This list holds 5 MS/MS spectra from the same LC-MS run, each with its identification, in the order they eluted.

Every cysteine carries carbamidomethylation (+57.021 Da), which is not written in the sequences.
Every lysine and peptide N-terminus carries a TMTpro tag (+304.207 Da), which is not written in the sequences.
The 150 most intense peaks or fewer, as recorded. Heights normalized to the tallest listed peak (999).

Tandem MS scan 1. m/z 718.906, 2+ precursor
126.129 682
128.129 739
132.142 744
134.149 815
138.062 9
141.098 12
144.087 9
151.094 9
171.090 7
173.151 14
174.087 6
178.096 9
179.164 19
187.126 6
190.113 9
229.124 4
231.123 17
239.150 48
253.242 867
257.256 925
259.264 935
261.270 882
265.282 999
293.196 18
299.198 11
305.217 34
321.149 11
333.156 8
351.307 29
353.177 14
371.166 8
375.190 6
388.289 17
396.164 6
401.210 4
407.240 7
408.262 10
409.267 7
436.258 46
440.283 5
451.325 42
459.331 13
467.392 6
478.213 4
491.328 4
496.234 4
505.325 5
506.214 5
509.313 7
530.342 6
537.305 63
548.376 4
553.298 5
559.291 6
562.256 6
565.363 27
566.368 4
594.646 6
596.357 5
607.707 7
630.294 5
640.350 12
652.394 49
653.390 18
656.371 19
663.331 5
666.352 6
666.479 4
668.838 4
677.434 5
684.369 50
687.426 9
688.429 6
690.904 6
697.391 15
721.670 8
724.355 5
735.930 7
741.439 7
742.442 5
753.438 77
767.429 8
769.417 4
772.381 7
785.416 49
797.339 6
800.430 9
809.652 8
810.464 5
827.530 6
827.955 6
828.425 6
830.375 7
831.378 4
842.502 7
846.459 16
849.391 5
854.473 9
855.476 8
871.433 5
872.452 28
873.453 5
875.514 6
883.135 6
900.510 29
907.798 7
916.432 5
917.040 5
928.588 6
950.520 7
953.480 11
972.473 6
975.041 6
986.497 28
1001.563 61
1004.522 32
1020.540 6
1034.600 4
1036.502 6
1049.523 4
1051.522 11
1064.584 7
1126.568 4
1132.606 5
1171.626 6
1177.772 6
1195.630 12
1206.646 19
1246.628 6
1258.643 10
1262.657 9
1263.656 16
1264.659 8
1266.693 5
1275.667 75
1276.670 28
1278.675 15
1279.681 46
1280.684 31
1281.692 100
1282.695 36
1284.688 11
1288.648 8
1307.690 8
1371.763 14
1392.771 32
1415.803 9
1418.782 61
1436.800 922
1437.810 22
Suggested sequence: MTFTSNK, probability 90%
Ion assignments:
mz,ion
451.325,y1+
565.363,y2+
652.394,y3+
753.438,y4+
900.510,y5+
1001.563,y6+
436.258,b1+
537.305,b2+
684.369,b3+
785.416,b4+
872.452,b5+
986.497,b6+
666.352,b3-H2O+
408.262,a1+
509.313,a2+
656.371,a3+
1436.800,prec+
305.217,cleaved tag
126.129,reporter
128.129,reporter
132.142,reporter
134.149,reporter
566.368,y2+ iso1
873.453,b5+ iso1
1437.810,prec+ iso1

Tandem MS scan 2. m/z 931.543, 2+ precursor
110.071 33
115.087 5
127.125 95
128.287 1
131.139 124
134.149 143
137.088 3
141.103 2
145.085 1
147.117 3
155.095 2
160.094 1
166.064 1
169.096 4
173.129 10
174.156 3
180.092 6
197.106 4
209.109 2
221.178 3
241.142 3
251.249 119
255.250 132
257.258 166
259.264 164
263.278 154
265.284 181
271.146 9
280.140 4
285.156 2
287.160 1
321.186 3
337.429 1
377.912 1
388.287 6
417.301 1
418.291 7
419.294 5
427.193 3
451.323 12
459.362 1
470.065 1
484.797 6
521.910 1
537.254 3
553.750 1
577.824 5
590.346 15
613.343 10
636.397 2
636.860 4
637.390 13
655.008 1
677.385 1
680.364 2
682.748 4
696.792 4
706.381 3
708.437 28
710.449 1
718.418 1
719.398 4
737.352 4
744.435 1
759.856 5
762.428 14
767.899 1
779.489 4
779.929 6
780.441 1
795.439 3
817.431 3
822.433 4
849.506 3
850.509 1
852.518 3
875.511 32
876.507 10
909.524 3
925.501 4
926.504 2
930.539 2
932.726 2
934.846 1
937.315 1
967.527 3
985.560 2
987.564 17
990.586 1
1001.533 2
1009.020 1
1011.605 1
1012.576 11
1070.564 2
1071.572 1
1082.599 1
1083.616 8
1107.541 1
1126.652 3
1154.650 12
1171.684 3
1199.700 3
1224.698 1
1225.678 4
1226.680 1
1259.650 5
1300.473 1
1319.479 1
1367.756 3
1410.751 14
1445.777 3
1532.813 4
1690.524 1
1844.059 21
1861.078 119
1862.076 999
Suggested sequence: LGDTALHAAAWK, probability 90%
Ion assignments:
mz,ion
451.323,y1+
637.390,y2+
708.437,y3+
987.564,y6+
1171.684,y8+
636.860,y9++
418.291,b1+
590.346,b3+
762.428,b5+
875.511,b6+
1012.576,b7+
1083.616,b8+
1154.650,b9+
577.824,b9++
1225.678,b10+
613.343,b10++
706.381,b11++
1126.652,a9+
1862.076,prec+
110.071,immonium H
127.125,reporter
131.139,reporter
134.149,reporter
876.507,b6+ iso1
1226.680,b10+ iso1

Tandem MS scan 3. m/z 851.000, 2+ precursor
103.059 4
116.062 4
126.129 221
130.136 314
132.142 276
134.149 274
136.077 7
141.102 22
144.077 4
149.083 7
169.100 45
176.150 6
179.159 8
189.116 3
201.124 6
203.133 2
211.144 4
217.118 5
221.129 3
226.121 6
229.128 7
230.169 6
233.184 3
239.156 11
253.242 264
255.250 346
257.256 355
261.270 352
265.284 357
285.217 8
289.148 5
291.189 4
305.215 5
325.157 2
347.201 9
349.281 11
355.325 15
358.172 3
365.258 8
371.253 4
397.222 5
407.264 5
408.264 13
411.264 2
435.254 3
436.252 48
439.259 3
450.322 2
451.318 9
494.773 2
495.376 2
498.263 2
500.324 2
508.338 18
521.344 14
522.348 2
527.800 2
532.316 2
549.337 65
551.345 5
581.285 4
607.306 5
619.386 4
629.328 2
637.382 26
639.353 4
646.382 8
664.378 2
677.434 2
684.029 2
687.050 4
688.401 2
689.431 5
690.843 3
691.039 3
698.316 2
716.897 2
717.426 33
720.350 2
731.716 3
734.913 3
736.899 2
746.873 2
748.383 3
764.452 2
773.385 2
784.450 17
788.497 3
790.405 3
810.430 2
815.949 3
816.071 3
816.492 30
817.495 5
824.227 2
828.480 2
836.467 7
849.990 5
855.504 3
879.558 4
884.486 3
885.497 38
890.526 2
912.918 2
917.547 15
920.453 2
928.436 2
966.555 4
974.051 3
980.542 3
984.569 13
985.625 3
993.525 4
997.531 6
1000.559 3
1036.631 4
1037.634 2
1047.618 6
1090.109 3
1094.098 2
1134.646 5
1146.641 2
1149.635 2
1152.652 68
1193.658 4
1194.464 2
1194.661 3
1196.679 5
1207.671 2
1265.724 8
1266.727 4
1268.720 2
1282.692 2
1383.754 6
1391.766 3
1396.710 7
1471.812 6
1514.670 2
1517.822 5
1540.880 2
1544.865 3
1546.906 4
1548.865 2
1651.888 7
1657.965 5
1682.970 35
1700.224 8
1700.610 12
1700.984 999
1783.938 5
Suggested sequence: MLPAVTFEGK, probability 90%
Ion assignments:
mz,ion
451.318,y1+
508.338,y2+
637.382,y3+
784.450,y4+
885.497,y5+
984.569,y6+
1152.652,y8+
1265.724,y9+
436.252,b1+
549.337,b2+
646.382,b3+
717.426,b4+
816.492,b5+
917.547,b6+
1193.658,b8+
966.555,y6-H2O+
1134.646,y8-H2O+
408.264,a1+
521.344,a2+
689.431,a4+
788.497,a5+
1700.984,prec+
305.215,cleaved tag
126.129,reporter
130.136,reporter
132.142,reporter
134.149,reporter
522.348,a2+ iso1
817.495,b5+ iso1
1194.661,b8+ iso1
1266.727,y9+ iso1

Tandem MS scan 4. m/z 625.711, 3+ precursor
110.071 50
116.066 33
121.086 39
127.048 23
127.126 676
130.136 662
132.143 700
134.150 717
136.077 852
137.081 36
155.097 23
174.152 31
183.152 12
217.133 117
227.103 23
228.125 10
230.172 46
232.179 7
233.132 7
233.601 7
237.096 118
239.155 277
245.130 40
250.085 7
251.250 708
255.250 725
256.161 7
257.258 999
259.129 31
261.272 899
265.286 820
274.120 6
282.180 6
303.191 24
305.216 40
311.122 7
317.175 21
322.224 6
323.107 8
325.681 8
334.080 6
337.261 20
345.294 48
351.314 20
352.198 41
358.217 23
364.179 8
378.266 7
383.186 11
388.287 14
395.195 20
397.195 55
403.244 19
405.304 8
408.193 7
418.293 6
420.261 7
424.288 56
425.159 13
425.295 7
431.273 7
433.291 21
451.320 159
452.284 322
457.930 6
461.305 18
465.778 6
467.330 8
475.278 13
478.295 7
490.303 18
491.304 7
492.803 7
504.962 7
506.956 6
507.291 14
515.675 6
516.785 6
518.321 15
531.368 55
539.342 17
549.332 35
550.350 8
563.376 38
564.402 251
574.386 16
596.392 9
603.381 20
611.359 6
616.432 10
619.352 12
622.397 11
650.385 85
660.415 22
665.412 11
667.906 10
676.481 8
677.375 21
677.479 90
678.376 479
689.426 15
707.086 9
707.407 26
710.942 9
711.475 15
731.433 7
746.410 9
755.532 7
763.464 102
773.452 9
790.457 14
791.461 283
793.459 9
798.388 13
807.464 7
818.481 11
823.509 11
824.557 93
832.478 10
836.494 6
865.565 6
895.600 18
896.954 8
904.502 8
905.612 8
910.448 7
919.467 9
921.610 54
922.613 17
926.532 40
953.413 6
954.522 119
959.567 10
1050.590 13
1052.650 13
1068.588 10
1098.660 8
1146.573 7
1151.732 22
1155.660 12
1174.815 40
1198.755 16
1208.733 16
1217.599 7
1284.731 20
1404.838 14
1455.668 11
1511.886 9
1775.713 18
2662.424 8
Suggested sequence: FPELYPFLLK, probability 99%
Ion assignments:
mz,ion
451.320,y1+
564.402,y2+
677.479,y3+
824.557,y4+
921.610,y5+
461.305,y5++
452.284,b1+
549.332,b2+
678.376,b3+
791.461,b4+
954.522,b5+
773.452,b4-H2O+
424.288,a1+
650.385,a3+
763.464,a4+
926.532,a5+
408.193,internal YPF
136.077,immonium Y
305.216,cleaved tag
127.126,reporter
130.136,reporter
132.143,reporter
134.150,reporter
137.081,immonium Y iso1
425.295,a1+ iso1
922.613,y5+ iso1

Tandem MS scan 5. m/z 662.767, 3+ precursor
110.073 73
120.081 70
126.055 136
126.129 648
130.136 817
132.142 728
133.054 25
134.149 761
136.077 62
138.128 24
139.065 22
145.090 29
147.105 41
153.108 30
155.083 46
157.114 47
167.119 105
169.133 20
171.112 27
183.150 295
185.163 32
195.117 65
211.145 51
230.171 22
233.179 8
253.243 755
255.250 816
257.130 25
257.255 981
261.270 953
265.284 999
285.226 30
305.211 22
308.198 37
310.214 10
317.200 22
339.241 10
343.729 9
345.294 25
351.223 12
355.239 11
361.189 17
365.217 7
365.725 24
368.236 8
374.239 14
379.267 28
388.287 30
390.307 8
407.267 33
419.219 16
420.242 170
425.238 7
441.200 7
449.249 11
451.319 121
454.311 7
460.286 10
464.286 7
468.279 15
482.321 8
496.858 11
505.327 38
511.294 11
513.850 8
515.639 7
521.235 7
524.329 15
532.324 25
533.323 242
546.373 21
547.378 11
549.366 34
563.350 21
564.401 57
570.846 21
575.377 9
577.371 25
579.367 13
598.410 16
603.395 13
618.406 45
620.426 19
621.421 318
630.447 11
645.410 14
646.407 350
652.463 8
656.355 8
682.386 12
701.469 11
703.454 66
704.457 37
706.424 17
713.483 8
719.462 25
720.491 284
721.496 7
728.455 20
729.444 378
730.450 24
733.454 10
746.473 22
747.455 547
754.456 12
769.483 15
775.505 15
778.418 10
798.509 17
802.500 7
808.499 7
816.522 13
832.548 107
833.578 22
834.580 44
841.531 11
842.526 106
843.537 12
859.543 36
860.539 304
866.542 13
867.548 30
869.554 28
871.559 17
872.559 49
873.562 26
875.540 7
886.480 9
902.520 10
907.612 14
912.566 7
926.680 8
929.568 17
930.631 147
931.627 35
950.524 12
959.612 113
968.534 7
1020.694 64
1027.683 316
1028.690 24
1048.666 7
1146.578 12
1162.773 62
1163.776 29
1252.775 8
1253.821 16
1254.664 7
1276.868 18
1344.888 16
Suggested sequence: DLLTLVPPLVGLK, probability 99%
Ion assignments:
mz,ion
451.319,y1+
564.401,y2+
621.421,y3+
720.491,y4+
833.578,y5+
930.631,y6+
1027.683,y7+
620.426,y9++
420.242,b1+
533.323,b2+
646.407,b3+
747.455,b4+
860.539,b5+
959.612,b6+
775.505,y12-NH3++
729.444,b4-H2O+
842.526,b5-H2O+
505.327,a2+
618.406,a3+
719.462,a4+
832.548,a5+
308.198,internal PPL
310.214,internal LVP
407.267,internal LVPP
464.286,internal PPLVG
577.371,internal PPLVGL
305.211,cleaved tag
126.129,reporter
130.136,reporter
132.142,reporter
134.149,reporter
721.496,y4+ iso1
730.450,b4-H2O+ iso1
843.537,b5-H2O+ iso1
931.627,y6+ iso1
1028.690,y7+ iso1

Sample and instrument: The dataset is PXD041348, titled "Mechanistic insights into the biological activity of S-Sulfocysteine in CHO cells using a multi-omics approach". Organism of origin: Cricetulus griseus. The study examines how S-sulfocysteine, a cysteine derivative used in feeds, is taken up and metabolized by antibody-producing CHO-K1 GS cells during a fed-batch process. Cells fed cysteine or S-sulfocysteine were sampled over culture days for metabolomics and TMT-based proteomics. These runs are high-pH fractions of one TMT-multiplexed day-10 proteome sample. Conditions of this sample: run type: fraction series; strain: CHO-K1 GS; material: cells; extract: tryptic peptides, high pH reversed-phase fraction; fraction: fraction 4. Proteolysis: trypsin. Data acquired on timsTOF Pro.